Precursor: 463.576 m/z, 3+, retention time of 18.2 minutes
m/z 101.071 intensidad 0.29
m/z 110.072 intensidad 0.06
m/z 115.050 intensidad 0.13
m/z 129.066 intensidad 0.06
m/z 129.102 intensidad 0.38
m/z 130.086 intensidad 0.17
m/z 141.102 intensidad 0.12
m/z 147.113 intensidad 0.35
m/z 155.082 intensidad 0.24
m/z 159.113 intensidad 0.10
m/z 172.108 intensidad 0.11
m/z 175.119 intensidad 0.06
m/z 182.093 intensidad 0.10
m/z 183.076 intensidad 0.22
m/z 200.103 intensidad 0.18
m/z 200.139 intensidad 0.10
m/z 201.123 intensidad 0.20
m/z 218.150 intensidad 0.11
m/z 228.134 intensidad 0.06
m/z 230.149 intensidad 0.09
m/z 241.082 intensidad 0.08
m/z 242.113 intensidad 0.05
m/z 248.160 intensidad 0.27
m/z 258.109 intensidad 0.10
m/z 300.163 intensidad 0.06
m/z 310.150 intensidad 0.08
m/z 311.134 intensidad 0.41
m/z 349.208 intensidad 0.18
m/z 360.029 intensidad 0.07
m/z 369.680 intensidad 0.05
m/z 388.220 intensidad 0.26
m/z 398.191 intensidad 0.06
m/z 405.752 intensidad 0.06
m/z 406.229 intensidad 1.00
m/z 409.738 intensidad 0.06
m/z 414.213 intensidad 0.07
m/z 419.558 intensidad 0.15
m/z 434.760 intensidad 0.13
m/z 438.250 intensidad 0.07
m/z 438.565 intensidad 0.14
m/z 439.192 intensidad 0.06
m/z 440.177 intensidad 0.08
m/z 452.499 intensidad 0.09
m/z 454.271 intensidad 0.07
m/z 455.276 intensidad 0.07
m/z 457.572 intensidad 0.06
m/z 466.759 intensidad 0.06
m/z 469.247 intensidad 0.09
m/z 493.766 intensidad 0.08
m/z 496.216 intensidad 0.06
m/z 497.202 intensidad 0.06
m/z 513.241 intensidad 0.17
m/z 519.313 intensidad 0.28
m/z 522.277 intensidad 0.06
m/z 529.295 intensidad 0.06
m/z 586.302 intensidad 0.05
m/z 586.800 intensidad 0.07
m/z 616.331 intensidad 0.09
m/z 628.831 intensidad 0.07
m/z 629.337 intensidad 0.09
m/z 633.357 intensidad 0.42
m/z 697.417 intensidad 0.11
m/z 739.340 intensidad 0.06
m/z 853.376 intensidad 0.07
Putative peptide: QAQEGK[+114.0429]NIGTTK (firm, 99%)
PTMs: a diglycine remnant of ubiquitin on K6 | Molecular formula: C56H97N19O22 | Matched intensity: 68% | Cleavages seen: 9 of 11 | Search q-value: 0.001 | Stretches of unproven order: Q1-A2, Q3-E4
Interpreted peaks: 147.11 (y1+ +K), 248.16 (y2+ +T), 349.21 (y3+ +T), 406.23 (y4+ +G), 519.31 (y5+ +I), 633.36 (y6+ +N), 438.25 (y7++ +K[+114.0429]), 466.76 (y8++ +G), 200.10 (b2+ +QA), 129.10 (y1-H2O+), 130.09 (y1-NH3+), 230.15 (y2-H2O+), 388.22 (y4-H2O+), 616.33 (y6-NH3+), 522.28 (y9-H2O++), 586.30 (y10-H2O++), 586.80 (y10-NH3++), 182.09 (b2-H2O+), 183.08 (b2-NH3+), 310.15 (b3-H2O+), 311.13 (b3-NH3+), 439.19 (b4-H2O+), 440.18 (b4-NH3+), 496.22 (b5-H2O+), 497.20 (b5-NH3+), 739.34 (b6-NH3+), 369.68 (b6-H2O++), 853.38 (b7-NH3+), 101.07 (a1+), 172.11 (a2+), 300.16 (a3+), 457.57 (precursor-H2O+++), 200.14 (internal NI-CO), 228.13 (internal NI), 258.11 (internal QE)

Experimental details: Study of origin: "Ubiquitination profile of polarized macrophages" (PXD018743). Source organism: Mus musculus. Experimental condition: material: macrophages; treatment: vehicle (PBS); extract: K-ε-GG ubiquitin remnant peptide enrichment. Digestion of the proteins employed trypsin. Measured on Q Exactive (HCD).